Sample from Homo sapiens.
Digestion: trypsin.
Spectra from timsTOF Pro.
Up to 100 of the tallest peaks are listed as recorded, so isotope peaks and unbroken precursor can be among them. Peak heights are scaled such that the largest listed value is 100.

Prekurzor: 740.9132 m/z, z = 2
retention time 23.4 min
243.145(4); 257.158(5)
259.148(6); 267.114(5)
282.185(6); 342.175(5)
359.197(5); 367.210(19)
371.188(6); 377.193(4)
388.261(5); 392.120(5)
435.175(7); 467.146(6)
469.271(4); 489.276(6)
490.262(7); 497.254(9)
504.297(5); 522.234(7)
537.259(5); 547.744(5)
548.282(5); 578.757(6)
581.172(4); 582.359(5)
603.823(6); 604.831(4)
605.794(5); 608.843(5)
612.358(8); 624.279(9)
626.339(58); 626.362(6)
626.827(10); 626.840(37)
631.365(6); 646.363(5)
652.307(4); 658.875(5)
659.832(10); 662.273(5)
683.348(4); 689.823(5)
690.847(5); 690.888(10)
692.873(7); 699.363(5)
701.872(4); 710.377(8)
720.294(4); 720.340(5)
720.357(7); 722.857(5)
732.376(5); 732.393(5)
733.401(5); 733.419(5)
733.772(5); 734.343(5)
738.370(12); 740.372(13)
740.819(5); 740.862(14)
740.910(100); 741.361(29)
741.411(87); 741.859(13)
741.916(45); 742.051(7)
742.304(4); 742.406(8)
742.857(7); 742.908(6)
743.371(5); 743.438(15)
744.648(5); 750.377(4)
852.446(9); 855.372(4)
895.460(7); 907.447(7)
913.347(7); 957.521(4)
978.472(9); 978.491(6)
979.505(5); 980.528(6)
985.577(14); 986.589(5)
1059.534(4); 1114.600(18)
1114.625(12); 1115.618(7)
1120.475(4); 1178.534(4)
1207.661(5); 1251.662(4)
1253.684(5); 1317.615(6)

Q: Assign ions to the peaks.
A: 257.158 (y2-18) | 367.210 (b3) | 388.261 (y3) | 469.271 (int(ILQN)) | 490.262 (b8^2+) | 603.823 (b10^2+) | 626.339 (y10^2+) | 626.840 (y10^2+ iso1) | 710.377 (a6) | 720.357 (b6-18) | 732.393 (precursor-17^2+) | 738.370 (b6) | 740.910 (precursor^2+) | 741.411 (precursor^2+ iso1) | 741.916 (precursor^2+ iso2) | 743.438 (y6) | 985.577 (y8) | 986.589 (y8 iso1) | 1114.600 (y9) | 1251.662 (y10)

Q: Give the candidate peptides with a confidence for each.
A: TKHEEILQNLQK [near certain]

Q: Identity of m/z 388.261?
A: The ion at m/z 388.261 is y3, corresponding to the last 3 residues (LQK), charge 1+.